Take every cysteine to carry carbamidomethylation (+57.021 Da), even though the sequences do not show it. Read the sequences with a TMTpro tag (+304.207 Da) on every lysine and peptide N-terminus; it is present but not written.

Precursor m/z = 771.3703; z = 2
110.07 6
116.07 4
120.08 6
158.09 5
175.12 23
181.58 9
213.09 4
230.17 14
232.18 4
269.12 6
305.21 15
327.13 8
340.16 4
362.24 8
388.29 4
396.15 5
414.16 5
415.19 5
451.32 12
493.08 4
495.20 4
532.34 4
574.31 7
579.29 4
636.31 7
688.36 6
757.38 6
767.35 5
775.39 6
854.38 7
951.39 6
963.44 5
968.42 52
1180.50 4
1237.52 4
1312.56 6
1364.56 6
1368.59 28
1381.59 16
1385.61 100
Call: GPDNSMGFGAER
Confidence in the match: secure
Modified residues: only the fixed ones
Formula: C58[13C]7H101N17[15N]2O22S
Monoisotopic mass: 1540.7265 Da
Error: -0.3 ppm
Share of listed intensity explained: 44%
Cleavages seen: 7 of 11
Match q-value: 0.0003
Protein match: Cold shock domain-containing protein E1 (Csde1, Q91W50)
Protein positions: 778-789
Species: Mus musculus
Measured neutral mass: 1540.726 Da
Residues whose order the peaks leave open: P2-D3, F8-E11
Ion assignments: 968.42: y(9)+, 175.12: y(1)+, 305.21: tag ion, 362.24: b(1)+, 327.13: internal-PDN, 854.38: y(8)+, 574.31: b(3)+, 636.31: y(6)+, 775.39: b(5)+, 120.08: immonium F, 688.36: b(4)+, 757.38: b(5)-H2O+, 951.39: y(9)-NH3+, 963.44: b(7)+, 414.16: internal-PDNS, 415.19: y(4)-NH3+, 767.35: y(7)+, 158.09: y(1)-NH3+, 579.29: y(5)+, 1180.50: y(11)+

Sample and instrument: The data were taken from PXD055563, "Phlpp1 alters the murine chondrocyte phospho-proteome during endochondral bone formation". Species of origin: Mus musculus. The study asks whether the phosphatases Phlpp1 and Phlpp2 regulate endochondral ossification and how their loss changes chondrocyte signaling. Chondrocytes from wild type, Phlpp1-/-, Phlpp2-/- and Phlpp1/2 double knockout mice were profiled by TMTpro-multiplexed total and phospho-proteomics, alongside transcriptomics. Sample details: material: chondrocytes; extract: total protein (unenriched); fraction: 06. Enzyme: trypsin. MS used: Orbitrap Fusion Lumos.